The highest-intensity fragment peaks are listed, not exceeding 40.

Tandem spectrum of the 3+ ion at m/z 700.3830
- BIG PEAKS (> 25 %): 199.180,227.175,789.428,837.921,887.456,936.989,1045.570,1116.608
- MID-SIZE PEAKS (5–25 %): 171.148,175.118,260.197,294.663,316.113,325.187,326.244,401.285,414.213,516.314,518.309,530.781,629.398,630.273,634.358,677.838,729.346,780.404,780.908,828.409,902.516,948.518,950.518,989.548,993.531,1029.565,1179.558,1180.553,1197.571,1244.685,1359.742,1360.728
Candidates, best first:
  ILVVDEADKAPTNVTC(+57.02)ILK - 0.99
Molecular formula: C92H159N23O30S | Monoisotopic mass: 2098.1344 Da | Explained intensity: 59% | Backbone bonds with an ion: 10 of 18 | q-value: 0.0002 | Protein's organism: Homo sapiens | Neutral mass: 2098.127 Da | Specificity: one end was not made by the enzyme | Residues whose order the peaks leave open: E6-K9, T12-V14, T15-I17, L18-K19
Identified fragments: a2+ = 199.180, b2+ = 227.175, y2+ = 260.197, internal DEA = 316.113, b3+ = 326.244, y5+ = 634.358, y14++ = 780.404, y14++ iso1 = 780.908, y15++ = 837.921, y16++ = 887.456, y17++ = 936.989, y8+ = 948.518, y18++ = 993.531, y9+ = 1045.570, y10+ = 1116.608

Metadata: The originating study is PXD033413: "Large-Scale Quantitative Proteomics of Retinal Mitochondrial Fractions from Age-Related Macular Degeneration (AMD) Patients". Sample source (organism): Homo sapiens. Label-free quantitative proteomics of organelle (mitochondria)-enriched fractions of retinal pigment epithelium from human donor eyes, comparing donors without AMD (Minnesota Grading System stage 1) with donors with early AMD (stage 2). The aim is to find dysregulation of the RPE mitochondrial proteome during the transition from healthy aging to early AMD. Sample details: material: retinal pigment epithelium, organelle-enriched fraction; clinical group: early AMD (Minnesota Grading System stage 2). The digestion used trypsin. Instrument used: Orbitrap Fusion Lumos.